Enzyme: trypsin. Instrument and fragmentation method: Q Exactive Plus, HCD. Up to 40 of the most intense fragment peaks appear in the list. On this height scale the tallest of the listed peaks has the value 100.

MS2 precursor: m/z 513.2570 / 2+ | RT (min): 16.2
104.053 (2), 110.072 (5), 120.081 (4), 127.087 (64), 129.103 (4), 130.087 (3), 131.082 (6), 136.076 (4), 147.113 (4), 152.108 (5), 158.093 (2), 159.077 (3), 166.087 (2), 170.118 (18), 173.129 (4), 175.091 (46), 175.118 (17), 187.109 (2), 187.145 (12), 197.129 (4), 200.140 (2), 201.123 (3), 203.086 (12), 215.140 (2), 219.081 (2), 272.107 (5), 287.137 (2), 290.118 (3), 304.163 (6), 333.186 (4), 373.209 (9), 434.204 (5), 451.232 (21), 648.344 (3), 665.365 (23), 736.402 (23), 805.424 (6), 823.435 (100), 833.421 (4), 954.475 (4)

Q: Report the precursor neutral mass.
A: With 1.00728 as the proton mass, (m/z − 1.00728) × 2 = 1024.499 Da.

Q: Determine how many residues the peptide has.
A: Peptide length = 8 residues.

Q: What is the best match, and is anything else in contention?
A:
1. AMSAK[hydroxyisobutyryl]FER	strong, 90%

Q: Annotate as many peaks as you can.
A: {"immonium M": 104.053, "immonium F": 120.081, "int(SA-CO)": 131.082, "y1-NH3": 158.093, "int(SA)": 159.077, "a2": 175.091, "y1": 175.118, "b2": 203.086, "int(MS)": 219.081, "b3-H2O": 272.107, "y2-NH3": 287.137, "b3": 290.118, "y2": 304.163, "y4 2+": 333.186, "int(SAK[hydroxyisobutyryl])": 373.209, "y3-NH3": 434.204, "y3": 451.232, "y4-NH3": 648.344, "y4": 665.365, "y5": 736.402, "y6-H2O": 805.424, "y6": 823.435, "y7": 954.475}

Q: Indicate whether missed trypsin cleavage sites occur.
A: No.

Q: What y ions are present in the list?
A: y1, y2, y3, y4, y5, y6 and y7.